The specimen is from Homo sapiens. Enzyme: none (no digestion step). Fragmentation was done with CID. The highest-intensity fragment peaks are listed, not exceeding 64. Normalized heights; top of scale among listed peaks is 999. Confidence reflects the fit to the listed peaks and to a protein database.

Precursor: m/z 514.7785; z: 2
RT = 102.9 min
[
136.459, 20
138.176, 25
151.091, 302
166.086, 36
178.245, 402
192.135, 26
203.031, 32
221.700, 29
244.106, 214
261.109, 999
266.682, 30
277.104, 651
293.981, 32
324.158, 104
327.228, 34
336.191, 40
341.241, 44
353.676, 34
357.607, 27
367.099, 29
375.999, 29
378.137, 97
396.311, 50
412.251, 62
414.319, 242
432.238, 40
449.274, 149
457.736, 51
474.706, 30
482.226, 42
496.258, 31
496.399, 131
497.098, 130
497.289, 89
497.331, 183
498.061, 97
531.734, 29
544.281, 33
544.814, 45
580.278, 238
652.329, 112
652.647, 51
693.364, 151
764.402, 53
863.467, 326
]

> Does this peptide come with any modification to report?
Yes. What should be reported: oxidation on M3.

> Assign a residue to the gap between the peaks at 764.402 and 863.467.
The observed gap, 99.065, agrees with the residue mass of valine (V), 99.068.

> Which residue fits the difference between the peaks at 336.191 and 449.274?
Delta = 113.083; match: leucine or isoleucine (L/I) (residue mass 113.084).

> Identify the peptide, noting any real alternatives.
  VYM[Oxidation]GLLAVF (prob. 0.95)

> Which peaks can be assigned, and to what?
| m/z | ion |
|---|---|
| 166.086 | y1 |
| 336.191 | y3 |
| 449.274 | y4 |
| 580.278 | b5 |
| 693.364 | b6 |
| 764.402 | b7 |
| 863.467 | b8 |

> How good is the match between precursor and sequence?
The calculated m/z comes out at 514.7779, for an error of +1.2 ppm.

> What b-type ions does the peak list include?
b5, b6, b7 and b8.

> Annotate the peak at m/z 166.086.
m/z 166.086, ion y1, the last residue (F), charge 1+.

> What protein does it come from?
UDP-N-acetylglucosamine--dolichyl-phosphate N-acetylglucosaminephosphotransferase (DPAGT1, Q9H3H5), residues 171 to 179.